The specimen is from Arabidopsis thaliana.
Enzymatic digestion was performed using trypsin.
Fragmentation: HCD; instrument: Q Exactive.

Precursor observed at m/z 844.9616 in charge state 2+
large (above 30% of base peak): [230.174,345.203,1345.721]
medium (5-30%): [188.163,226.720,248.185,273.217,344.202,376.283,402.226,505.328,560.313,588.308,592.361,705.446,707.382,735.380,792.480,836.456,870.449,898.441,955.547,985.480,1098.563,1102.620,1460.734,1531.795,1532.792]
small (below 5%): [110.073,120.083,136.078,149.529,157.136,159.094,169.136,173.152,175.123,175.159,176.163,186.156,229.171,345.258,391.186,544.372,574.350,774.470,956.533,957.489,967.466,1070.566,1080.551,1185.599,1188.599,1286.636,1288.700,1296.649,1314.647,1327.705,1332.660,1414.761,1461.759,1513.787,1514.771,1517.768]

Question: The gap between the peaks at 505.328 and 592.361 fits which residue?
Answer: Taking the difference yields 87.033, in agreement with serine (S), residue mass 87.032.

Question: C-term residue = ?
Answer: Lysine (K)

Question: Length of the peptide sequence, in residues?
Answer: Its length is 10 residues.

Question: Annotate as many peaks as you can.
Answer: y(1) +K[+229.1629] at 376.283, y(2) +E at 505.328, y(3) +S at 592.361, y(4) +L at 705.446, y(5) +S at 792.480, y(6) +Y at 955.547, y(7) +F at 1102.620, y(8) +W at 1288.700, y(9) +G at 1345.721, y(3)-H2O at 574.350, y(5)-H2O at 774.470, y(9)-H2O at 1327.705, b(6)-NH3 at 967.466, b(7)-NH3 at 1080.551, parent-NH3^2 at 836.456, internal-GWF at 391.186, immonium F at 120.083, immonium Y at 136.078, immonium W at 159.094, tag ion at 230.174

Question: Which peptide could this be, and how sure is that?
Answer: [+229.1629]-NGWFYSLSEK[+229.1629], 0.99

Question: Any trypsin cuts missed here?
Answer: Zero.

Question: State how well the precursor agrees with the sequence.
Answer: The calculated m/z equals 844.9561; accordingly, the error equals +6.6 ppm.

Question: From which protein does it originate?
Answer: Uncharacterized protein (C24_LOCUS1658, A0A5S9UQ30), residues 281 to 290; it is shared, with other genes numbering 3.

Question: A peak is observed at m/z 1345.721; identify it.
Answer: The signal at m/z 1345.721 corresponds to y(9), namely the last 9 residues (GWFYSLSEK), charge 1+.